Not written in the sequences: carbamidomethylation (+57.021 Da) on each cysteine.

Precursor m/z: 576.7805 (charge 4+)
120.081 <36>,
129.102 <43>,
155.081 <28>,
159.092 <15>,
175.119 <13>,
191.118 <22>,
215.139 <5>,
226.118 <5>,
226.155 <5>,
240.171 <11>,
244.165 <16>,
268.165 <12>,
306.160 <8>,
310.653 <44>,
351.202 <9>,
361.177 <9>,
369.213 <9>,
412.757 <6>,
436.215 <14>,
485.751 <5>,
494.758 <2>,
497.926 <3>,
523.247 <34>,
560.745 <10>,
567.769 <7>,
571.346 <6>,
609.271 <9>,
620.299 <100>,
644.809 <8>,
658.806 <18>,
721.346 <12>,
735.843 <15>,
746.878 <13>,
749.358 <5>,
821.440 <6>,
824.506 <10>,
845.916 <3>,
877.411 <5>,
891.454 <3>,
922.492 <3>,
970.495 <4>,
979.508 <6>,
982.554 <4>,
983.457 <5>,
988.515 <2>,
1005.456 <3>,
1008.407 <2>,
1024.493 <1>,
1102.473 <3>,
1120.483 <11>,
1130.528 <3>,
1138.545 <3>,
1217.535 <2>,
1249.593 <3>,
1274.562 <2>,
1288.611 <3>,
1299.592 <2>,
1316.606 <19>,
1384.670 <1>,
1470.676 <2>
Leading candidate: WFKDHYQDPVPGITPSSSSR (confidence 99%)
Mods: none; Formula: C104H150N28O32; Theoretical neutral mass: 2303.0971 Da; Mass error: -1.8 ppm; Matched intensity: 69%; Bond coverage: 11 of 19; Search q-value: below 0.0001; Order taken from the database: W1-Q7
Identified fragments:
120.081 <36> "immonium F",
129.102 <43> "?",
155.081 <28> "internal PG",
159.092 <15> "immonium W",
175.119 <13> "y1",
191.118 <22> "?",
215.139 <5> "internal IT",
226.118 <5> "?",
226.155 <5> "?",
240.171 <11> "?",
244.165 <16> "?",
268.165 <12> "internal PGI",
306.160 <8> "a2",
310.653 <44> "y6²⁺",
351.202 <9> "internal PVPG",
361.177 <9> "y7²⁺",
369.213 <9> "internal PGIT",
412.757 <6> "?",
436.215 <14> "y4",
485.751 <5> "y10-H2O²⁺",
494.758 <2> "y10²⁺",
497.926 <3> "?",
523.247 <34> "y5",
560.745 <10> "b8²⁺",
567.769 <7> "?",
571.346 <6> "?",
609.271 <9> "b9²⁺",
620.299 <100> "y6",
644.809 <8> "?",
658.806 <18> "b10²⁺",
721.346 <12> "y7",
735.843 <15> "b12²⁺",
746.878 <13> "?",
749.358 <5> "?",
821.440 <6> "?",
824.506 <10> "?",
845.916 <3> "?",
877.411 <5> "?",
891.454 <3> "y9",
922.492 <3> "?",
970.495 <4> "y10-H2O",
979.508 <6> "?",
982.554 <4> "?",
983.457 <5> "?",
988.515 <2> "?",
1005.456 <3> "b7",
1008.407 <2> "?",
1024.493 <1> "?",
1102.473 <3> "b8-H2O",
1120.483 <11> "b8",
1130.528 <3> "?",
1138.545 <3> "?",
1217.535 <2> "b9",
1249.593 <3> "?",
1274.562 <2> "?",
1288.611 <3> "a10",
1299.592 <2> "?",
1316.606 <19> "b10",
1384.670 <1> "?",
1470.676 <2> "b12"

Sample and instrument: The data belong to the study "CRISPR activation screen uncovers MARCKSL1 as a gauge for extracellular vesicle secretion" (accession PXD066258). Sampled organism(s): Homo sapiens. TurboID streptavidin pull-down gel bands; reduction, alkylation, in-gel trypsin digestion. enzyme=trypsin. Which fragmentation method? HCD.